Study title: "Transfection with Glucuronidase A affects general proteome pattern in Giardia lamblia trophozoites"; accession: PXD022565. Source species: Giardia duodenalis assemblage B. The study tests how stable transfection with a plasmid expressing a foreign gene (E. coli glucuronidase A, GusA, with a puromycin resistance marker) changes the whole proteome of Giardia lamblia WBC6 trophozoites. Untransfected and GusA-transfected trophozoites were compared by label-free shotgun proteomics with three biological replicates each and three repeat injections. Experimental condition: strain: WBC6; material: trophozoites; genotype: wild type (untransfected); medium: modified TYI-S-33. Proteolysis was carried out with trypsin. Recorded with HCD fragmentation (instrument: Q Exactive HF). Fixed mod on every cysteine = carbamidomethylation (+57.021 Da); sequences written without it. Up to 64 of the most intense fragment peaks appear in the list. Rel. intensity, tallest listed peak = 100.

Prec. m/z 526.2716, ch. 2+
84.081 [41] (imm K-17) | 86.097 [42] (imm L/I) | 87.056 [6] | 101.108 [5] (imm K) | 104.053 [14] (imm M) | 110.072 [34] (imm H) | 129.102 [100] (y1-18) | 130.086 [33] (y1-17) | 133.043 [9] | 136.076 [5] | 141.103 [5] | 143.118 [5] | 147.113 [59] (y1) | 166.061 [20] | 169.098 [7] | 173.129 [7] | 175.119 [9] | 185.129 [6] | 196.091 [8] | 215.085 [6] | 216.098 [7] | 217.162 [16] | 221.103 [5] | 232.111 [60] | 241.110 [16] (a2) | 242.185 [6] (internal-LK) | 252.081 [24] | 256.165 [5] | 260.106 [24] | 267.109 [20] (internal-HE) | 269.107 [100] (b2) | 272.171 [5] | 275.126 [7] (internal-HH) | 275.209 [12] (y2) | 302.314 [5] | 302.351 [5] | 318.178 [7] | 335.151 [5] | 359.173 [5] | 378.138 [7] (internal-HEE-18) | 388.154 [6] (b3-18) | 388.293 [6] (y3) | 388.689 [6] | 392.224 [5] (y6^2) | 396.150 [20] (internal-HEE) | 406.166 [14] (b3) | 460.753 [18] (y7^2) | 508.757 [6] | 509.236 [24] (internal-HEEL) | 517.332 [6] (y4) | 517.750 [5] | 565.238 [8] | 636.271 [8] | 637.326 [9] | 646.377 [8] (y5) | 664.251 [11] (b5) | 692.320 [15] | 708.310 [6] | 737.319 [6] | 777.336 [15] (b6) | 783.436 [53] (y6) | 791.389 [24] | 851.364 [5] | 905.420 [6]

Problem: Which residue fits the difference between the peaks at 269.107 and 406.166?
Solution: Here the gap is 137.059, a match for histidine (H) with its residue mass of 137.059.

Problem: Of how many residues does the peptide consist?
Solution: Peptide length = 8 residues.

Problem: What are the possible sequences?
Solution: MHHEELKK
Certainty: 99%
Alternatives: nothing close

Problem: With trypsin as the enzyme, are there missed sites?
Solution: 1 missed, following K7.

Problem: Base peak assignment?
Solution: The identity of the m/z 269.107 peak is b2: the first 2 residues (MH), charge 1+.

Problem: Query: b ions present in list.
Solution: b2, b3, b5 and b6.